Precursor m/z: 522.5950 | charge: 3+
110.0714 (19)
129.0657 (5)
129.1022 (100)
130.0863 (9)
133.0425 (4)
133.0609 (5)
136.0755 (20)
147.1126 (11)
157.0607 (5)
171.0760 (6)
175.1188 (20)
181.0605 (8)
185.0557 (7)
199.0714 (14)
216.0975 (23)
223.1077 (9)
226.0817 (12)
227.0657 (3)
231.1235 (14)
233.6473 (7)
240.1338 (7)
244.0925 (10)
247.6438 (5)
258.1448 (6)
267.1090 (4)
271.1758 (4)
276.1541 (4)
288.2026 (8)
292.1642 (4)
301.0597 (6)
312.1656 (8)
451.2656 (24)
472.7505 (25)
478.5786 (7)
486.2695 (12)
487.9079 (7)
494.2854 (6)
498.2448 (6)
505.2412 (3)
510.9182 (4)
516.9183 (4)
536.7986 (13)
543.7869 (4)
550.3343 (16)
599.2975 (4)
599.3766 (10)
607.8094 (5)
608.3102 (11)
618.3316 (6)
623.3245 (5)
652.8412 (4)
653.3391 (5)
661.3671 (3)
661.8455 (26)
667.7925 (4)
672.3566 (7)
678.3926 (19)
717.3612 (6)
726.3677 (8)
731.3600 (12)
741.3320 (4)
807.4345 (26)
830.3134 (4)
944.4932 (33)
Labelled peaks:
y1 +R 175.1188
y2 +I 288.2026
y3 +Y 451.2656
y4 +V 550.3343
y5 +Q 678.3926
y6 +E 807.4345
y7 +H 944.4932
y7++ 472.7505
y8++ +K 536.7986
y9++ +Y 618.3316
y10++ +S 661.8455
y11++ +E 726.3677
b2 +NE 244.0925
y2-NH3 271.1758
y5-NH3 661.3671
y10-H2O++ 652.8412
y11-H2O++ 717.3612
b2-H2O 226.0817
b2-NH3 227.0657
b6-H2O 741.3320
a2 216.0975
p-NH3+++ 516.9183
internal-HE 267.1090
internal-YK 292.1642
imm. H 110.0714
imm. Y 136.0755
y10-H2O++ M+1 653.3391
Best candidate: NESYKHEQVYIR (confidence 99%)
PTMs: none | Bond coverage: 11 of 11 | Residues the ladder does not order: none

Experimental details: The sample derives from Homo sapiens. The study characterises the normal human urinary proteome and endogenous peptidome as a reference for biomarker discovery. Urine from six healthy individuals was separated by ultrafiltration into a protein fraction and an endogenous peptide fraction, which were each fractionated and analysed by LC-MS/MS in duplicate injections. Sample details: material: urine; clinical group: healthy; extract: protein fraction (ultrafiltration retentate, digested); fraction: fraction 7-9; method: LC-MS/MS, Q Exactive. These are HCD spectra.